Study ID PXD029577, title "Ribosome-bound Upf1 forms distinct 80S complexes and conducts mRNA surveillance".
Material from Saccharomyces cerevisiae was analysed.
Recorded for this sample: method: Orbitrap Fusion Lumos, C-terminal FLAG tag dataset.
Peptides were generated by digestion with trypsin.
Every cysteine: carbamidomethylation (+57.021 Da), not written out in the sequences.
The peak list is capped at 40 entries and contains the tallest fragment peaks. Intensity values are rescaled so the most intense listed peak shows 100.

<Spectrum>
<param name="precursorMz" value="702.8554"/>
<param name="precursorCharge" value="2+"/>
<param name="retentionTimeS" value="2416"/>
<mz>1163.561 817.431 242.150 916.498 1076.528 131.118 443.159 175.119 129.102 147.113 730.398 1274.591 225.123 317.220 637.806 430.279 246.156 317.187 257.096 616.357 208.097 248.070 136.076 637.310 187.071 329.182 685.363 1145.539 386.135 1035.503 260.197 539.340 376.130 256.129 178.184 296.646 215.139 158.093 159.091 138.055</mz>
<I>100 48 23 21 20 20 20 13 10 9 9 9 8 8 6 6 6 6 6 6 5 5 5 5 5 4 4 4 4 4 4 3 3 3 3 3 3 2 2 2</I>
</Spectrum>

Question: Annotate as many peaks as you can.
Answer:
m/z 175.119: y1+ +R
m/z 246.156: y2+ +A
m/z 430.279: y4+ +LA
m/z 616.357: y5+ +W
m/z 730.398: y6+ +N
m/z 817.431: y7+ +S
m/z 916.498: y8+ +V
m/z 1076.528: y9+ +C
m/z 1163.561: y10+ +S
m/z 242.150: b2+ +LQ
m/z 329.182: b3+ +S
m/z 158.093: y1-NH3+
m/z 1274.591: y11-NH3+
m/z 637.310: y11-H2O++
m/z 637.806: y11-NH3++
m/z 225.123: b2-NH3+
m/z 248.070: int(SC)
m/z 376.130: int(QSC)
m/z 159.091: imm. W

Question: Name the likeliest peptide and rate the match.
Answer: LQSCVSNWLAAR
Match confidence: 0.99

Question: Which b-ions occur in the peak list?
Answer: b2 and b3.

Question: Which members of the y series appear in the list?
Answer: y1, y2, y4, y5, y6, y7, y8, y9 and y10.

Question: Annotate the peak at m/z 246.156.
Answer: Ion y2+ is the peak at m/z 246.156: the last 2 residues (AR), charge 1+.